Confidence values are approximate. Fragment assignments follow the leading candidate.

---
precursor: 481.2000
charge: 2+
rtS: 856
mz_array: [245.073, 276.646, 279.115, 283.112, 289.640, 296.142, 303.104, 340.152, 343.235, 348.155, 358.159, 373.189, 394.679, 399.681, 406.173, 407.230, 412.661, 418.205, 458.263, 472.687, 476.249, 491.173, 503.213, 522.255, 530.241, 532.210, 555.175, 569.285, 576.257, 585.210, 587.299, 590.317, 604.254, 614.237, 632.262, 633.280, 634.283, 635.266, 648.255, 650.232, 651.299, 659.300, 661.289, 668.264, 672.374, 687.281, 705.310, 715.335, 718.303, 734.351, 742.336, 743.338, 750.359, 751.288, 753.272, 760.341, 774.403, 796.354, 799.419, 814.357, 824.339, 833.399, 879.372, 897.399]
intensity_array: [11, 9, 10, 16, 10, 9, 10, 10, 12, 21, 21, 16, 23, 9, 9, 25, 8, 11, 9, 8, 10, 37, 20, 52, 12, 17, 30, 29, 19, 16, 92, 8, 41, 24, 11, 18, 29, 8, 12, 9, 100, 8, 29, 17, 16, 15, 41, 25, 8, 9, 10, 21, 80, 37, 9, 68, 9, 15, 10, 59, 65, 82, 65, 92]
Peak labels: 407.23 = y_3 +LM(+15.99)K | 522.26 = y_4 +D | 651.30 = y_5 +E | 814.36 = y_6 +Y | 555.18 = b_4 | 668.26 = b_5 +L | 343.24 = y_3-CH4SO | 587.30 = y_5-CH4SO | 633.28 = y_5-H2O | 634.28 = y_5-NH3 | 750.36 = y_6-CH4SO | 796.35 = y_6-H2O | 491.17 = b_4-CH4SO | 604.25 = b_5-CH4SO | 751.29 = b_6-CH4SO | 283.11 = a_2 | 472.69 = precursor-NH3^2 | 358.16 = internal EDL
First choice: M(+15.99)YEDLM(+15.99)K
Certainty: 99%
Modifications: oxidation on M1 and oxidation on M6
Formula: C40H64N8O15S2
Precursor mass error: -8.1 ppm
Intensity explained: 42%
Backbone bonds with an ion: 5 of 6
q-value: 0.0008
Measured neutral mass: 960.385 Da

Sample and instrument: Peptides were produced with trypsin as the protease. What were the spectra measured on? timsTOF Pro.